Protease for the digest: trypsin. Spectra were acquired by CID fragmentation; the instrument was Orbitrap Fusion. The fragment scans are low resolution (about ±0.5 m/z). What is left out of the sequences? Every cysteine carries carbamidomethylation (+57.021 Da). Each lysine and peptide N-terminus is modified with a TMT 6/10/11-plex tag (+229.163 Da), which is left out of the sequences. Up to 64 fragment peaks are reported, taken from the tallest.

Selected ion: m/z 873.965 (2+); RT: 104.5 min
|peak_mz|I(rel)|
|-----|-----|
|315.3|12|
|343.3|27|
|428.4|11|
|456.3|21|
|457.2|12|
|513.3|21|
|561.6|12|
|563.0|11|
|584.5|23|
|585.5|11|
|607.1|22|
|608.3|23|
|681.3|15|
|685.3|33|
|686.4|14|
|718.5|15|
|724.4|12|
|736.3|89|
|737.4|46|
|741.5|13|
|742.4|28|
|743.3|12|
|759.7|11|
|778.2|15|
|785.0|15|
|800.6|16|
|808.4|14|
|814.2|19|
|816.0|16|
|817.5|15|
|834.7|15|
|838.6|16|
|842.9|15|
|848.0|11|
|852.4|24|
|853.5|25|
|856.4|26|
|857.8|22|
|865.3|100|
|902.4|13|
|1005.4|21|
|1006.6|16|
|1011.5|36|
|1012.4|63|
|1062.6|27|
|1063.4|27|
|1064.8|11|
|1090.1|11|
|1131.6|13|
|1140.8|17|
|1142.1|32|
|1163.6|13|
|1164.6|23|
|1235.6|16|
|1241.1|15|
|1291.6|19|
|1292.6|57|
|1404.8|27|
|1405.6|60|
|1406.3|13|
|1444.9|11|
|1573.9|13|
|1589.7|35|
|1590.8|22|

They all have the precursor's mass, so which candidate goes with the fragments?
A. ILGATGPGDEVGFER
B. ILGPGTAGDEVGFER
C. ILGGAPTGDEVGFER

ILGATGPGDEVGFER (A).

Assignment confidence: firm, 99%
Peak annotations: prec-H2O(2+) 865.3, y6 736.3, y6 isotope 737.4, b9 1011.5, b5 685.3, b6 742.4, y10 1062.6, y14 1404.8, b1 343.3, b4 584.5, y5 607.1, b2 456.3, b3 513.3, y9 1005.4, y13 1291.6, b10 1140.8, y9 isotope 1006.6, b5 isotope 686.4, y11 1163.6, a1 315.3, b6 isotope 743.3, b6-H2O 724.4, b4 isotope 585.5, a2 428.4